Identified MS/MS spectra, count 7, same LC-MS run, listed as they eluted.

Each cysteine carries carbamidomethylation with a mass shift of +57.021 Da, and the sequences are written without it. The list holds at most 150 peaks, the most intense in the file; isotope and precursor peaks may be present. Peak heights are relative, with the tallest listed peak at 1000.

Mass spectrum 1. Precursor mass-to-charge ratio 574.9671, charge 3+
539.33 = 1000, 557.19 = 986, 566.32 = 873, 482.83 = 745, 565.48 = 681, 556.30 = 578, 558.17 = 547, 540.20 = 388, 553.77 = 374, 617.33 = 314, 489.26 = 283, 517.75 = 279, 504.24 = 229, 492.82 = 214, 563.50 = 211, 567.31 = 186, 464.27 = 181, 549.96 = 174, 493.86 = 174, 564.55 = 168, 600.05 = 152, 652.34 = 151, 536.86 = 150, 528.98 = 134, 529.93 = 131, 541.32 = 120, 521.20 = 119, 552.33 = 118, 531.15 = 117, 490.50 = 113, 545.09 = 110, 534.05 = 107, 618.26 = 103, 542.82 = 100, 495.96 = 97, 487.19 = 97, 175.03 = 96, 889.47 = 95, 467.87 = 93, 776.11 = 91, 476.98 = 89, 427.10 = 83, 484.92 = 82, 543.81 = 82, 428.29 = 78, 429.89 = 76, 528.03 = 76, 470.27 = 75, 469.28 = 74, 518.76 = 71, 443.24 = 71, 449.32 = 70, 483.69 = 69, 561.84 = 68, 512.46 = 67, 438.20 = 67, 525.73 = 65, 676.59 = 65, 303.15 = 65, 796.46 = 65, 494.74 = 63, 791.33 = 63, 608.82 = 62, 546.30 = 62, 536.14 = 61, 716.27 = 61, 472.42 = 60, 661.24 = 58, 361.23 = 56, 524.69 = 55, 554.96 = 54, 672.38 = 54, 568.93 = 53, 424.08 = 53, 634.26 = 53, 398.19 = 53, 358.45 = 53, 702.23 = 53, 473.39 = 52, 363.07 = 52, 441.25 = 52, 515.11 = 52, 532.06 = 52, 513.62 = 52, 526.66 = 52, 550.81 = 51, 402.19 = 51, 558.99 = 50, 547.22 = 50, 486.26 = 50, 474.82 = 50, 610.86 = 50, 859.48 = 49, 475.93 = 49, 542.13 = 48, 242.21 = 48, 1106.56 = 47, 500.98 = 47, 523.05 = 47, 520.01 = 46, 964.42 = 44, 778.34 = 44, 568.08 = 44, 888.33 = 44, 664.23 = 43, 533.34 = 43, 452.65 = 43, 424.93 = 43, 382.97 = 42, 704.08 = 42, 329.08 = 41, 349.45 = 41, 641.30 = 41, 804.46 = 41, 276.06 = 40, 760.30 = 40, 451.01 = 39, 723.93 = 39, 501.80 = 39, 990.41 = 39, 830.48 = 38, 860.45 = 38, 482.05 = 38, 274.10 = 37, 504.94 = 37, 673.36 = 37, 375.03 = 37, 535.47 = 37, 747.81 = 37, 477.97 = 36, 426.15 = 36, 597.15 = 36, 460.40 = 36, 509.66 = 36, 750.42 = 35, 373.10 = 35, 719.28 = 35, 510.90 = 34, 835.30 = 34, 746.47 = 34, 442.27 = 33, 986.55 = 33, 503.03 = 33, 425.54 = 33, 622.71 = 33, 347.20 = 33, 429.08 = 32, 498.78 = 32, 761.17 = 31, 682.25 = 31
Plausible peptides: {"VSQHSISGPNVQSVQR": "99%"}
Modifications: none; Matched intensity: 23%; Neutral mass: 1721.879 Da
Fragment assignments: 175.03 y(1), 303.15 y(2), 402.19 y(3), 464.27 y(8)^2, 489.26 y(4), 492.82 y(9)^2, 504.24 b(10)^2, 521.20 b(5)-H2O, 539.33 b(5), 540.20 b(5) M+1, 553.77 b(11)^2, 617.33 y(5), 618.26 y(5) M+1, 652.34 b(6), 796.46 b(8), 830.48 y(7), 1106.56 b(11)

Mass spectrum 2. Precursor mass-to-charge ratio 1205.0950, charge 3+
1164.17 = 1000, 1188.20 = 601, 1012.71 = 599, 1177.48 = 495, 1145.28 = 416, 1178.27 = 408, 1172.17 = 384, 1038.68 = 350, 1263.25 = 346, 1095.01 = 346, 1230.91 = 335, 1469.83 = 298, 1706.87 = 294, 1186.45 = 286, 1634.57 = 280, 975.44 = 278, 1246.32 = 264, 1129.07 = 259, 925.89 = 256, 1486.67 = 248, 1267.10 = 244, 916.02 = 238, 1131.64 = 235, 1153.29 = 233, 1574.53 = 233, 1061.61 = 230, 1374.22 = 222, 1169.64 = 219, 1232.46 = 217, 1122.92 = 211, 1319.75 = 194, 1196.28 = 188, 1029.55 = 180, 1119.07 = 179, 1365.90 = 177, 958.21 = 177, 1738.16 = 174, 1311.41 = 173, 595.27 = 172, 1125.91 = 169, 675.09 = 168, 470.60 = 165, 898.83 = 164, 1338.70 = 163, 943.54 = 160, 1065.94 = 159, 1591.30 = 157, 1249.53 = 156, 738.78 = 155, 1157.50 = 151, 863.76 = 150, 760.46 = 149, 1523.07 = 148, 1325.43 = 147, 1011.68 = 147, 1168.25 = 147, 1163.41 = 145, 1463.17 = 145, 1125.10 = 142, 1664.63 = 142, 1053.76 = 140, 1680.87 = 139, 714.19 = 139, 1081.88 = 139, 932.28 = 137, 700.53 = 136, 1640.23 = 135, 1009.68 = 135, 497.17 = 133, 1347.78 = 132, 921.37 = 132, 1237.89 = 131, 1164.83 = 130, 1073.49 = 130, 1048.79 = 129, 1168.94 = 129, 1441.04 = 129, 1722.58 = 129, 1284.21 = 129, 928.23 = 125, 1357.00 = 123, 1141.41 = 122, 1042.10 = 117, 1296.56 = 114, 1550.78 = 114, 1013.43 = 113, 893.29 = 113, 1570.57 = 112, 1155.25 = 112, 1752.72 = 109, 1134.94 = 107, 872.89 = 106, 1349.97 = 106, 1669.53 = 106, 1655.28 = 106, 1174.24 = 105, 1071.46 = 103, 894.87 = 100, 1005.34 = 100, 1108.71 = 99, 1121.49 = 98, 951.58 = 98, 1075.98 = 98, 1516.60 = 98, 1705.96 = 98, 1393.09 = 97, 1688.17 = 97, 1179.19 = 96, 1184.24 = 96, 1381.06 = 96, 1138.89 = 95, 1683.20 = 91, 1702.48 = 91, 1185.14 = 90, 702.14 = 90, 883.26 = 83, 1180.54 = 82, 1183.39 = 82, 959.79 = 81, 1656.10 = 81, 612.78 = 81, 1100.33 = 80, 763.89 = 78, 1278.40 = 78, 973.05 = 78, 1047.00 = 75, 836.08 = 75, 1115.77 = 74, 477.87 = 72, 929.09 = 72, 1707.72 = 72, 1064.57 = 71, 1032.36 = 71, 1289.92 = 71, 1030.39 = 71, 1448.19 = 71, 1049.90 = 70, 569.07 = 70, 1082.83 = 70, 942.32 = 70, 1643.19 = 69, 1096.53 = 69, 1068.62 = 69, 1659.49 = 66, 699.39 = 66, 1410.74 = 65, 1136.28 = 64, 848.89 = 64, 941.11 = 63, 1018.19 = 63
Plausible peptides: {"CGEQGSNMECPNNLCCSQYGYCGMGGDYCGK": "90%"}
Modifications: only the fixed ones; Matched intensity: 7%; Neutral mass: 3612.263 Da
Fragment assignments: 699.39 y(6), 1068.62 y(18)^2, 1145.28 b(19)^2, 1153.29 b(10), 1230.91 y(21)^2, 1232.46 b(11)-H2O, 1441.04 y(24)^2, 1486.67 b(26)^2

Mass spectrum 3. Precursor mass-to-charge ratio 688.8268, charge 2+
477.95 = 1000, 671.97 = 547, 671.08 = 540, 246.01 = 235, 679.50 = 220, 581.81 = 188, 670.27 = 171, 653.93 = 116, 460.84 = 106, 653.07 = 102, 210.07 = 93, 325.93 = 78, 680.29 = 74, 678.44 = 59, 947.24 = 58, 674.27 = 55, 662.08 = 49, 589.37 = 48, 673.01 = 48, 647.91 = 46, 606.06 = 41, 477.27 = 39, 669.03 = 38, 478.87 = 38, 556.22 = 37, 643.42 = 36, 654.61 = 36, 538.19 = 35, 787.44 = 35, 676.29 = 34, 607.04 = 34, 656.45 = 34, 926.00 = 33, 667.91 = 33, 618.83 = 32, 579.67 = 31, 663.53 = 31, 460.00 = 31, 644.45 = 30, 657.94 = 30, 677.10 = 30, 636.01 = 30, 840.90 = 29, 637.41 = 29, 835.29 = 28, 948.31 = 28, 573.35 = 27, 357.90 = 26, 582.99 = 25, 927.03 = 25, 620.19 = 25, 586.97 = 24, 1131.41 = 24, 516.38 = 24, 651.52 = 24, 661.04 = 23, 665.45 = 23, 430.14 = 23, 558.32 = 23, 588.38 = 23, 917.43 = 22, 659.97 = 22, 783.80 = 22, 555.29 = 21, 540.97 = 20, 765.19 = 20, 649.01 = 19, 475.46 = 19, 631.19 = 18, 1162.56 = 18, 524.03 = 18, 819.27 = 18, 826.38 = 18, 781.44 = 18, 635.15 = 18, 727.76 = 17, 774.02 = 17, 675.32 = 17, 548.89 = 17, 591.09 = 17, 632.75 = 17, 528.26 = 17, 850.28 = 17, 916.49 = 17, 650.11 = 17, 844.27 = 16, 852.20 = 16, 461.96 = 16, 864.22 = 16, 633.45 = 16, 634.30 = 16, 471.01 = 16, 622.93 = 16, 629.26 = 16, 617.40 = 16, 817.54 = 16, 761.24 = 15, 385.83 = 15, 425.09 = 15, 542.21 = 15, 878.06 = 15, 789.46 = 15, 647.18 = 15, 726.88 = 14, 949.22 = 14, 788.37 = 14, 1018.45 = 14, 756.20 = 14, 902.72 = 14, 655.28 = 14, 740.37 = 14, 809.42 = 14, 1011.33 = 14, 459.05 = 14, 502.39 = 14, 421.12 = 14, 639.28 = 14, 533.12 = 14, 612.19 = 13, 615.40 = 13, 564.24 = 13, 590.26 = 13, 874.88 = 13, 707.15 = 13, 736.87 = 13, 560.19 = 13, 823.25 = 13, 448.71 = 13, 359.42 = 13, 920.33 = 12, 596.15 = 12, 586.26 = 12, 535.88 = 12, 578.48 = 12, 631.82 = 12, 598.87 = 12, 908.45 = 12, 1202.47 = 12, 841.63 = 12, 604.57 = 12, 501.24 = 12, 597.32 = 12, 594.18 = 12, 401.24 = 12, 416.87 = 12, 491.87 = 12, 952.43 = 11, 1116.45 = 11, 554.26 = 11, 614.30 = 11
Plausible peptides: {"DVSQCLDEALAR": "90%"}
Modifications: only the fixed ones; Matched intensity: 12%; Neutral mass: 1375.639 Da
Fragment assignments: 246.01 y(2), 581.81 y(10)^2, 674.27 y(6), 675.32 y(6) M+1, 679.50 precursor-H2O^2, 787.44 y(7), 788.37 y(7) M+1, 1131.41 b(10)

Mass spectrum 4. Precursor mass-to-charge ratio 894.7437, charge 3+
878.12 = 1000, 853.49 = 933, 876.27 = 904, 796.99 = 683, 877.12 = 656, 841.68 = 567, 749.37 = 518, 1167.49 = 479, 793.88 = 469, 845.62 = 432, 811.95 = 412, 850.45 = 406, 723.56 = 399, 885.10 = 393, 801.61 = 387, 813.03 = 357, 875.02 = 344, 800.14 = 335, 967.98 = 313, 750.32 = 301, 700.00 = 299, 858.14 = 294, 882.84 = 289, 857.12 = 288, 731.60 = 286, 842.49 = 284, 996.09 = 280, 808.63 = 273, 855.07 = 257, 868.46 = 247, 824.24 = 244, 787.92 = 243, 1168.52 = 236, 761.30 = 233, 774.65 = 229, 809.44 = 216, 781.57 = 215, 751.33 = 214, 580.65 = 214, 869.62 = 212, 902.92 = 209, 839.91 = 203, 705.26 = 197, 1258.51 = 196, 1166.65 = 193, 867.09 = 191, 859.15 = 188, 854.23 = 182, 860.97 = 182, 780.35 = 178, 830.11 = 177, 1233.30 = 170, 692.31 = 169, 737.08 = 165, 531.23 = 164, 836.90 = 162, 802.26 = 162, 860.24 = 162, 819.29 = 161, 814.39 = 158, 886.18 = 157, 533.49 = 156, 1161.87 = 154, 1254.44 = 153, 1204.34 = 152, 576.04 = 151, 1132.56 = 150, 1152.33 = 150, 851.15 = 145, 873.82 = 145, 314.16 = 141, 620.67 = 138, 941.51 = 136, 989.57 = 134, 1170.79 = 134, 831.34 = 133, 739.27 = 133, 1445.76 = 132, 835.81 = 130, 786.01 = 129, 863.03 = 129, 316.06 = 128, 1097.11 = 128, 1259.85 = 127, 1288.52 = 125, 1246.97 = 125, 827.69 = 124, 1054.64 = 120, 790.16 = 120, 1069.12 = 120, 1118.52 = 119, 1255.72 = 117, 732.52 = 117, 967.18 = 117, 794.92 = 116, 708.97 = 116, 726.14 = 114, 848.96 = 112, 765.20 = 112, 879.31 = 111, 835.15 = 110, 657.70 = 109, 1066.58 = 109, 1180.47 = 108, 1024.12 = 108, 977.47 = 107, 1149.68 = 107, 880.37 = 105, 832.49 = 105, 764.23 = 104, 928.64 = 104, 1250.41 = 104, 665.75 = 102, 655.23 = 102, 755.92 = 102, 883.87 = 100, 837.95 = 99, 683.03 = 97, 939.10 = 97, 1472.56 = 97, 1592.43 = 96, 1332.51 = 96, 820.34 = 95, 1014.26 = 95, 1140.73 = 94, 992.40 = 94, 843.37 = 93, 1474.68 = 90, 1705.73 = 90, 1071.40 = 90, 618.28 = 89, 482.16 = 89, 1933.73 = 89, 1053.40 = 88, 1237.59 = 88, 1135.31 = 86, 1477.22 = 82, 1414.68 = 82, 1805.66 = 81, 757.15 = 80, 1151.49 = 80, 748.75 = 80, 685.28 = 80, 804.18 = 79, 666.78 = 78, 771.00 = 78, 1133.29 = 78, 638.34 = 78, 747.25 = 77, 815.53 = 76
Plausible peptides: {"LADCASSNPAESEIFIVEGDSAGGSAK": "90%"}
Modifications: only the fixed ones; Matched intensity: 23%; Neutral mass: 2681.209 Da
Fragment assignments: 531.23 b(5), 618.28 b(6), 692.31 y(8), 705.26 b(7), 723.56 b(14)^2, 749.37 y(9), 750.32 y(9) M+1, 796.99 b(15)^2, 802.26 b(8)-NH3, 819.29 b(8), 820.34 b(8) M+1, 853.49 b(16)^2, 878.12 y(10), 879.31 y(10) M+1, 902.92 b(17)^2, 977.47 y(11), 989.57 y(20)^2, 996.09 b(19)^2, 1053.40 b(20)^2, 1097.11 b(21)^2, 1132.56 b(22)^2, 1233.30 b(25)^2, 1237.59 y(13), 1332.51 b(13), 1445.76 b(14), 1705.73 b(16)

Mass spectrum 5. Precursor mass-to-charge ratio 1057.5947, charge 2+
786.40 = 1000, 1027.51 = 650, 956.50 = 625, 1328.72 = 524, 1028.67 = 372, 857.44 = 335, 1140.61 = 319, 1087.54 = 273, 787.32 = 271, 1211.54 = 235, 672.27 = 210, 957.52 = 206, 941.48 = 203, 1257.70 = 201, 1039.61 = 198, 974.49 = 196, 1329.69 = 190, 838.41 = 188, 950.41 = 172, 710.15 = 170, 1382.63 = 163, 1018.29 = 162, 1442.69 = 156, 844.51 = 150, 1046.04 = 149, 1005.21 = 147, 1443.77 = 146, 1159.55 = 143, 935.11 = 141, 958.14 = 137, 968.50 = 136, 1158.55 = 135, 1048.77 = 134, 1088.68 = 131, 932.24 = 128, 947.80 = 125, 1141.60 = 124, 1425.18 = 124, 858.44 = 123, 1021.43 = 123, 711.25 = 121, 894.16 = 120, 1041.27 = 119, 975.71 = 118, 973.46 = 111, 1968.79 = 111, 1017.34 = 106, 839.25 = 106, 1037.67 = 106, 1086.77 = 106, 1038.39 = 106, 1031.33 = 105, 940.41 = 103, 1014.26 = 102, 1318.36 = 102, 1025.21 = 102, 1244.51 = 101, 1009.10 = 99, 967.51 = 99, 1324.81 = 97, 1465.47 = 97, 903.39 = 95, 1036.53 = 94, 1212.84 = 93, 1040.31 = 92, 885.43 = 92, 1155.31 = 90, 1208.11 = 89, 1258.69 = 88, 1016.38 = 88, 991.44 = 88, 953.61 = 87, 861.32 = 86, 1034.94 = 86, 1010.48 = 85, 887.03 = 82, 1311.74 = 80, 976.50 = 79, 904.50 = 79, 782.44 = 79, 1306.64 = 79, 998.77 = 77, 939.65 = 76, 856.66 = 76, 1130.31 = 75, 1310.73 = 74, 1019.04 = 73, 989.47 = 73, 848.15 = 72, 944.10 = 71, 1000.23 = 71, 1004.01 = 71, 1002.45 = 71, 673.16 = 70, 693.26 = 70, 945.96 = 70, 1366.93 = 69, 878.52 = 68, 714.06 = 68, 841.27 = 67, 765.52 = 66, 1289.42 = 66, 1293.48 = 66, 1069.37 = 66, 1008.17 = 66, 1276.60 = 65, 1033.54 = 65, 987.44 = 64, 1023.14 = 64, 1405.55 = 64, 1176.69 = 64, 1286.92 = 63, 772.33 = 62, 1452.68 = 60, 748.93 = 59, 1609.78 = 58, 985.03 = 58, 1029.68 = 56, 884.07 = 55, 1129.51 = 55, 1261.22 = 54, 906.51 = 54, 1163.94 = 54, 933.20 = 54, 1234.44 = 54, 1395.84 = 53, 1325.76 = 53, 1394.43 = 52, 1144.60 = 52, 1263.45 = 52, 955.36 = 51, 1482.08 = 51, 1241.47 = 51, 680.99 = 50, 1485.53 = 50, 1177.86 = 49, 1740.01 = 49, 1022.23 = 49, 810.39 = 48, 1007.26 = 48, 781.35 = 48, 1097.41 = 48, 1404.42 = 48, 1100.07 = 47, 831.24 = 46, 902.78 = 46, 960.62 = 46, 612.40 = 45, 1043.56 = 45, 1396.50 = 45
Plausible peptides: {"IAAGFTTGALAIAVANPTDLVK": "90%"}
Modifications: none; Matched intensity: 43%; Neutral mass: 2113.175 Da
Fragment assignments: 672.27 y(6), 673.16 y(6) M+1, 772.33 b(9)-H2O, 786.40 y(7), 787.32 y(7) M+1, 857.44 y(8), 858.44 y(8) M+1, 885.43 b(10)-H2O, 903.39 b(10), 956.50 y(9), 957.52 y(9) M+1, 974.49 b(11), 1010.48 y(10)-NH3, 1027.51 y(10), 1028.67 y(10) M+1, 1048.77 precursor-H2O^2, 1087.54 b(12), 1088.68 b(12) M+1, 1140.61 y(11), 1141.60 y(11) M+1, 1158.55 b(13), 1211.54 y(12), 1257.70 b(14), 1258.69 b(14) M+1, 1306.64 y(13)-H2O, 1310.73 b(15)-H2O, 1324.81 y(13), 1325.76 y(13) M+1, 1328.72 b(15), 1329.69 b(15) M+1, 1395.84 y(14), 1442.69 b(16), 1443.77 b(16) M+1

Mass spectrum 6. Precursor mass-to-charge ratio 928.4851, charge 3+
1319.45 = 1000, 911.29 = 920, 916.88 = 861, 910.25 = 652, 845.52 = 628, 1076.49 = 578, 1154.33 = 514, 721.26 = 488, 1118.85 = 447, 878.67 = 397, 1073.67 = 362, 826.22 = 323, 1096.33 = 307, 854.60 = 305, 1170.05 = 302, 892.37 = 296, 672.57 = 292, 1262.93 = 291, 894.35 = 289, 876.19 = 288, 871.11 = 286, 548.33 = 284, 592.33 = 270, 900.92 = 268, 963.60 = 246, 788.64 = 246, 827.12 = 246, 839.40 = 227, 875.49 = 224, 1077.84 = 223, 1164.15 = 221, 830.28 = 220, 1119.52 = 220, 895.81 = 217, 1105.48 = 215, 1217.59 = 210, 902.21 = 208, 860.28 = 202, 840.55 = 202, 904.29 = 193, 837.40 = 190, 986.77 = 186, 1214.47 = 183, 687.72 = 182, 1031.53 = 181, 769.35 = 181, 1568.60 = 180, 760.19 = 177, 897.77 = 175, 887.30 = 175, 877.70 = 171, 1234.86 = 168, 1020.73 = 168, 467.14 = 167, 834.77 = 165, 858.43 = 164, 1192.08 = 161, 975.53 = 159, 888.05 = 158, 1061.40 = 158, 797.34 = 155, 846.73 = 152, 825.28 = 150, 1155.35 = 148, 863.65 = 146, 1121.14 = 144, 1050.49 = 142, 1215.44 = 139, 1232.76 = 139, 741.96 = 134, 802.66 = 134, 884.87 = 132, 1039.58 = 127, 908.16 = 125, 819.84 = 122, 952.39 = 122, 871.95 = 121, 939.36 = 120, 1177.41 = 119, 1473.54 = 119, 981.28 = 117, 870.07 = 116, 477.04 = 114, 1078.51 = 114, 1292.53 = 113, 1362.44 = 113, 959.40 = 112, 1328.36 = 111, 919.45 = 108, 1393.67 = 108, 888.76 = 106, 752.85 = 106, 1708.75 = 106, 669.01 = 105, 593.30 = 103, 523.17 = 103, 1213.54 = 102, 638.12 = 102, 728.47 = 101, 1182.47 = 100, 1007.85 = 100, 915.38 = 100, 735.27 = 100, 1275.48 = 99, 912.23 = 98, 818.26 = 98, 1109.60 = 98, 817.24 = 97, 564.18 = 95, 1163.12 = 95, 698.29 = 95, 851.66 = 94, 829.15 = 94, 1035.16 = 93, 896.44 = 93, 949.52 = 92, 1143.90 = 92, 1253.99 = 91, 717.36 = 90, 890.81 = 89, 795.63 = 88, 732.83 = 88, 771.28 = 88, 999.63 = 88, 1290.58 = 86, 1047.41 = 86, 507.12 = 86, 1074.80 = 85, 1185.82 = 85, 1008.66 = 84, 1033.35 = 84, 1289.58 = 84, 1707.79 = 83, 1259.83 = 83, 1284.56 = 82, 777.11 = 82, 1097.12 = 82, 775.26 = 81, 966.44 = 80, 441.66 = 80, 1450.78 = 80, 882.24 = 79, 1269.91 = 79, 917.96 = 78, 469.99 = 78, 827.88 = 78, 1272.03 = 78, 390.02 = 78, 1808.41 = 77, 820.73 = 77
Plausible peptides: {"ISYIAPAGQYSLQDTVLELEFQGIK": "90%"}
Modifications: none; Matched intensity: 26%; Neutral mass: 2782.433 Da
Fragment assignments: 548.33 b(5), 592.33 y(5), 593.30 y(5) M+1, 721.26 y(6), 845.52 b(16)-H2O^2, 854.60 b(16)^2, 911.29 b(17)^2, 963.60 y(8), 975.53 b(18)^2, 1076.49 y(9), 1096.33 b(20)^2, 1118.85 y(20)^2, 1154.33 y(21)^2, 1170.05 b(21)^2, 1262.93 b(23)^2, 1319.45 b(24)^2, 1707.79 b(16), 1708.75 b(16) M+1

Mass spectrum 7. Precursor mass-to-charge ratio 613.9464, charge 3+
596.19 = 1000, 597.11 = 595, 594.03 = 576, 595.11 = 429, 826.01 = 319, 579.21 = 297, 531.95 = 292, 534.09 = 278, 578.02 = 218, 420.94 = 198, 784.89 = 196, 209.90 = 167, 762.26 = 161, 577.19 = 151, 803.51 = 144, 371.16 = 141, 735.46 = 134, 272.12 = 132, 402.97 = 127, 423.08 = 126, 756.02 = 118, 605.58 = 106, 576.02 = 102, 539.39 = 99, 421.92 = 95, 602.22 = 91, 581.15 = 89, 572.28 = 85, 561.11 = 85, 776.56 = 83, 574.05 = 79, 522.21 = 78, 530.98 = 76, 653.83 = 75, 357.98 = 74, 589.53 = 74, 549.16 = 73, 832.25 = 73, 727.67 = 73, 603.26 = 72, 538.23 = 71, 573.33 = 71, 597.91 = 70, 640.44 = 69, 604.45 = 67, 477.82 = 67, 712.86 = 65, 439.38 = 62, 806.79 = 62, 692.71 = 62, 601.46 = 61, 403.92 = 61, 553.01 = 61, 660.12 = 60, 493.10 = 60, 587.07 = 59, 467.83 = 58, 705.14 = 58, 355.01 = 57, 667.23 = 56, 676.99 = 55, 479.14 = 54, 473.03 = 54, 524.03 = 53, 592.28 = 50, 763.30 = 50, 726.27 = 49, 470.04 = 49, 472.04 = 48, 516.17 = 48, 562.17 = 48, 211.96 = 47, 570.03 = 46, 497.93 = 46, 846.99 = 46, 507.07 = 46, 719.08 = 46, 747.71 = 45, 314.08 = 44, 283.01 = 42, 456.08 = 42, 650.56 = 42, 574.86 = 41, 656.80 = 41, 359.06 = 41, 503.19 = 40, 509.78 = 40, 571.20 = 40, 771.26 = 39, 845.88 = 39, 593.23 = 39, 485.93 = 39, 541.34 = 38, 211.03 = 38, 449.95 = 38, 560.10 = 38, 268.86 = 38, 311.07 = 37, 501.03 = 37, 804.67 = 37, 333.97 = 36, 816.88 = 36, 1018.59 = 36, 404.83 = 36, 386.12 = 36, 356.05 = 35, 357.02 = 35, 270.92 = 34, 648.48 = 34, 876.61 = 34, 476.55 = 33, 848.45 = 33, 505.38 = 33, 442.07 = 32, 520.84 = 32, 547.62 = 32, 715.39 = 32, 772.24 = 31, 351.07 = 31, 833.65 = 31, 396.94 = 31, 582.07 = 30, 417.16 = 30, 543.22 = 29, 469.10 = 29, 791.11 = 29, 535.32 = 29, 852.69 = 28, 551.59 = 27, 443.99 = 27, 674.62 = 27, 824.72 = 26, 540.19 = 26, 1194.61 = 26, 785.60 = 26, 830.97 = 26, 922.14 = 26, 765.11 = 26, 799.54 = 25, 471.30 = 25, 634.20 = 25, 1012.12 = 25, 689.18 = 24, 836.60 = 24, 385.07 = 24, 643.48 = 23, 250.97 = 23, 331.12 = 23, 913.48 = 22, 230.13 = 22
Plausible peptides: {"(ac)-M(ox)QNEVGDM(ox)VDLYVPR": "90%"}
Modifications: acetylation on the N-terminus, oxidation on M1 and oxidation on M8; Matched intensity: 14%; Neutral mass: 1838.817 Da
Fragment assignments: 272.12 y(2), 371.16 y(3), 534.09 y(4), 561.11 b(4), 660.12 b(5), 735.46 b(12)^2, 762.26 y(6), 763.30 y(6) M+1, 784.89 b(13)^2, 826.01 y(14)^2, 832.25 b(7)

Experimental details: The sample was digested using trypsin. Fragmentation type: CID. Expect fragment mass errors of up to 0.5 m/z.